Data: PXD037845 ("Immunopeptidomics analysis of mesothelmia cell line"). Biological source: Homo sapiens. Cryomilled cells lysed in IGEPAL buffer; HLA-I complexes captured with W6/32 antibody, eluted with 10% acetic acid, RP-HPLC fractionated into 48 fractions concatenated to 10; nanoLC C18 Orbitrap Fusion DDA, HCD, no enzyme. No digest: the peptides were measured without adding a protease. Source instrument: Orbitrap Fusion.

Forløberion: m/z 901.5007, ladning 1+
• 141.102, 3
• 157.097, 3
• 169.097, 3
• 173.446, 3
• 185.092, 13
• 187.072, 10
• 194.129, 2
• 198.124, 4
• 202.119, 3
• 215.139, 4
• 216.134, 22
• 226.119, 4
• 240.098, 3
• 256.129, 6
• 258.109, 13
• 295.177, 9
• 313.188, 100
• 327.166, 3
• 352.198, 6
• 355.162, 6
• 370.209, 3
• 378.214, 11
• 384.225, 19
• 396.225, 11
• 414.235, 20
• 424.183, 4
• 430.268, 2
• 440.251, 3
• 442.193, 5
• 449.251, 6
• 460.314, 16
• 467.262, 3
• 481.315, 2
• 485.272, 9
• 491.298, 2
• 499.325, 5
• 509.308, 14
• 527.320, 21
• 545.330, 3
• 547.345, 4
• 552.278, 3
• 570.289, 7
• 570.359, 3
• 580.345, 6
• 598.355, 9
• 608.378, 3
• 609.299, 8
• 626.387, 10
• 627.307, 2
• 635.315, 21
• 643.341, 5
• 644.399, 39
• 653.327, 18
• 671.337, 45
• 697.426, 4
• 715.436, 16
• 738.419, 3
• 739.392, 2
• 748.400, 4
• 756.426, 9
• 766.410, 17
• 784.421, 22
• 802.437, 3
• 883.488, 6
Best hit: GEAPSKTLV, probability 99%
Cleavages seen: 7 of 8
Source protein: PRELI domain-containing protein 1, mitochondrial (PRELID1, Q9Y255)
Position in protein: 171-179
Order taken from the database: G1-E2
Peak labels:
313.188  int(PSK)
671.337  b(7)
644.399  y(6)
784.421  b(8)
527.320  int(PSKTL)
414.235  int(PSKT)
384.225  int(APSK)
653.327  b(7)-H2O
766.410  b(8)-H2O
715.436  y(7)
460.314  y(4)
258.109  b(3)
187.072  b(2)
626.387  y(6)-H2O
756.426  a(8)
295.177  int(PSK-H2O)
570.289  b(6)
355.162  b(4)
256.129  int(APS)
883.488  parent-H2O
643.341  a(7)
442.193  b(5)
697.426  y(7)-H2O
424.183  b(5)-H2O
547.345  y(5)
552.278  b(6)-H2O
327.166  a(4)
430.268  int(SKTL)